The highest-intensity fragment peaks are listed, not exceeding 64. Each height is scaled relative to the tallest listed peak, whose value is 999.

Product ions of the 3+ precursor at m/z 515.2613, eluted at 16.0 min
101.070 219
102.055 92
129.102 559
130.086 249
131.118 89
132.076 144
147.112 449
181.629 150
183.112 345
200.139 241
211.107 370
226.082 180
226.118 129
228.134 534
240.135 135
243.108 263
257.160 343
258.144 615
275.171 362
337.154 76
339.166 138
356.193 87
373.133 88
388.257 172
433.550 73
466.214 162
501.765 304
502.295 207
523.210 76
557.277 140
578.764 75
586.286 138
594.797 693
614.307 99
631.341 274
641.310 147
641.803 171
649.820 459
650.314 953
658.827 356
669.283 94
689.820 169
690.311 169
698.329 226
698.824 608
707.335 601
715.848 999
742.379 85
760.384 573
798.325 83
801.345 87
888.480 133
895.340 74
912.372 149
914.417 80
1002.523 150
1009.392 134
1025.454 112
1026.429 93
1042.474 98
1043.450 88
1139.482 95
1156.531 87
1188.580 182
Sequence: LNQGENKEENIQK, confident
Molecular formula: C63H106N20O25; Intensity explained: 73%; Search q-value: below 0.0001; Species: Arabidopsis thaliana; Observed mass: 1542.762 Da; Order not shown by the fragments: G4-E5
Peak identities: {"147.112": "y1", "275.171": "y2", "388.257": "y3", "502.295": "y4", "631.341": "y5", "760.384": "y6", "888.480": "y7", "1002.523": "y8", "501.765": "y8++", "1188.580": "y10", "594.797": "y10++", "658.827": "y11++", "715.848": "y12++", "228.134": "b2", "356.193": "b3", "1042.474": "b9", "1156.531": "b10", "578.764": "b10++", "129.102": "y1-H2O", "130.086": "y1-NH3", "257.160": "y2-H2O", "258.144": "y2-NH3", "742.379": "y6-H2O", "557.277": "y9-H2O++", "586.286": "y10-NH3++", "649.820": "y11-H2O++", "650.314": "y11-NH3++", "707.335": "y12-NH3++", "211.107": "b2-NH3", "339.166": "b3-NH3", "1025.454": "b9-NH3", "200.139": "a2", "243.108": "internal NQ", "373.133": "internal EEN", "101.070": "imm Q", "102.055": "imm E"}

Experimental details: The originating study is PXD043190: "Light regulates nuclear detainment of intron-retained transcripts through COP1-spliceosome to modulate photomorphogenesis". Taxon: Arabidopsis thaliana. Conditions of this sample: genotype: DCS2 overexpression (YFP tag); treatment: immunoprecipitation bait DCS2 (YFP tag). Digestion was done with trypsin. The instrument was Orbitrap Fusion, and the fragmentation method was HCD.